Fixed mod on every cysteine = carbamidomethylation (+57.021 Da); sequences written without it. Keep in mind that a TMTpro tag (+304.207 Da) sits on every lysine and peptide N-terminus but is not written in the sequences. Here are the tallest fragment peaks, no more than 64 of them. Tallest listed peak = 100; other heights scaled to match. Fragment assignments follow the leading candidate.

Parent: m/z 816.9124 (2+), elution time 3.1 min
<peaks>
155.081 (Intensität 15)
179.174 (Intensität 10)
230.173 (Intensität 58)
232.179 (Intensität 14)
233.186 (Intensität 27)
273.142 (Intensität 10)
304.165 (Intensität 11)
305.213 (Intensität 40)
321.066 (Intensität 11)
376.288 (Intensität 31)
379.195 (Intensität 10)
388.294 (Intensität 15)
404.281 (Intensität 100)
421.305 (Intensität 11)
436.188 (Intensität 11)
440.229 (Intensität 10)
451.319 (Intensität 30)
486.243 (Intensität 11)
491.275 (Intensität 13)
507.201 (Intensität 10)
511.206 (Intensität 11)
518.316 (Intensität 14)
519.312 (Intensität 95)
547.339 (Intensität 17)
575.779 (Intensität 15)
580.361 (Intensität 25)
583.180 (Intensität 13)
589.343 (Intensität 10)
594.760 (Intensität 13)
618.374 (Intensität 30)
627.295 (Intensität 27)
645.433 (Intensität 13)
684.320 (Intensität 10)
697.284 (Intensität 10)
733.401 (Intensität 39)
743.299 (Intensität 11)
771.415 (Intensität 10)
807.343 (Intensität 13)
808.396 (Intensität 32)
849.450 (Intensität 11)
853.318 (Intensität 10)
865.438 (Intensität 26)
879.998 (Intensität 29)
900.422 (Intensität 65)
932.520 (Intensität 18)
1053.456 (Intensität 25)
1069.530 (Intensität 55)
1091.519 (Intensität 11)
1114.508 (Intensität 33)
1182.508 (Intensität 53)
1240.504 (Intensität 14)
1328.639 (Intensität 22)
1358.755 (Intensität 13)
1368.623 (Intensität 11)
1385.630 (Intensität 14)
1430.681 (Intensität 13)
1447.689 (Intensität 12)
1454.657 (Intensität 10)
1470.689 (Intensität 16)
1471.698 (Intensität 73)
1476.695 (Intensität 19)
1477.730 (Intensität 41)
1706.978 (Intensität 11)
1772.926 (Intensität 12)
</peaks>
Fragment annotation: y1 at 451.319, y2 at 580.361, y4 at 900.422, y6 at 1114.508, b1 at 404.281, b2 at 519.312, b3 at 618.374, b4 at 733.401, b6 at 1053.456, b7 at 1182.508, a1 at 376.288, parent-NH3++ at 808.396, intact tag at 305.213
Likeliest peptide: VDVDCCEK
Certainty: very strong
Mods: only the fixed ones
Calculated monoisotopic mass: 1631.8144 Da
Precursor error: -2.6 ppm
Matched intensity: 40%
Protein: Lymphocyte antigen 6H (LY6H, O94772)
Protein positions: 100-107
Protein's organism: Homo sapiens
Neutral mass: 1631.810 Da
Order not fixed by the main ion series: none

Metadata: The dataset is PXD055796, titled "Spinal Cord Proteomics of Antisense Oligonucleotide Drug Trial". The sample is from Homo sapiens. The sample: run type: fraction series; material: spinal cord tissue; extract: high-pH reversed-phase peptide fraction; fraction: 55. The digesting enzyme was trypsin. Fragmentation by HCD; spectra measured on Orbitrap Astral.